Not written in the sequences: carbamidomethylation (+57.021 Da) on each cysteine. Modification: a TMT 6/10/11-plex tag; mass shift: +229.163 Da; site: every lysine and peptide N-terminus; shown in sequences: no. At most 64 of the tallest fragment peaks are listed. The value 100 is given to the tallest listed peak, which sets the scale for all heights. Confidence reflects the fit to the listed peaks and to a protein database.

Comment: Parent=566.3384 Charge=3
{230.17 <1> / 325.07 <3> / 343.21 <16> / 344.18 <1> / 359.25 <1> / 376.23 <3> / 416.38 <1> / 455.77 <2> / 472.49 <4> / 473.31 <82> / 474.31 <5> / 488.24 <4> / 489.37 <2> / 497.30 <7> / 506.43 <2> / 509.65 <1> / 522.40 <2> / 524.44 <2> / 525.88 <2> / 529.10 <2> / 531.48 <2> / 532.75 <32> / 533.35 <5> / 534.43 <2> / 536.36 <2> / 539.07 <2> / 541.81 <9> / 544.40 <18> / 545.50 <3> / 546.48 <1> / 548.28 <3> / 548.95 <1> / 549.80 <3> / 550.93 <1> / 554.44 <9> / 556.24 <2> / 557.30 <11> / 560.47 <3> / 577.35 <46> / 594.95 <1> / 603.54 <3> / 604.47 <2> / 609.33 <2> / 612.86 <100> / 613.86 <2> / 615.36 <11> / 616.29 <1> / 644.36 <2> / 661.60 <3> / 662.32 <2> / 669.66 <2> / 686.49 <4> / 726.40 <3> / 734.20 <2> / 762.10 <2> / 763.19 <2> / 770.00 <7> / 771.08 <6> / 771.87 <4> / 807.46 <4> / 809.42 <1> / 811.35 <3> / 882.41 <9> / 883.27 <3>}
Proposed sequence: IPGPSQTTAAAPK
Posterior probability: 99%
Calculated mass: 1695.9925 Da
Mass error: +0.5 ppm
Source protein: Disco-interacting protein 2 homolog A (DIP2A, Q14689)
Position in protein: 66-78
Interpreted peaks:
| m/z | ion |
|---|---|
| 343.21 | b1 |
| 376.23 | y1 |
| 455.77 | b7++ |
| 473.31 | y2 |
| 474.31 | y2 iso1 |
| 497.30 | b3 |
| 506.43 | b8++ |
| 532.75 | b9-H2O++ |
| 541.81 | b9++ |
| 544.40 | y3 |
| 545.50 | y3 iso1 |
| 577.35 | b10++ |
| 612.86 | b11++ |
| 615.36 | y4 |
| 616.29 | y4 iso1 |
| 686.49 | y5 |

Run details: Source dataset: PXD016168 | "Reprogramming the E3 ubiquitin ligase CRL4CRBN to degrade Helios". Origin (species): Homo sapiens. Sample details: run type: fraction series; strain: Jurkat; material: cells; health: T-cell acute lymphoblastic leukemia cell line; time: 4 hours; tmt channels: vehicle (DMSO) x3, ALV1 1 µM, ALV2 1 µM; fraction: 6. enzyme=trypsin. Instrument: Orbitrap Fusion Lumos; fragmentation: CID. Expect fragment mass errors of up to 0.5 m/z.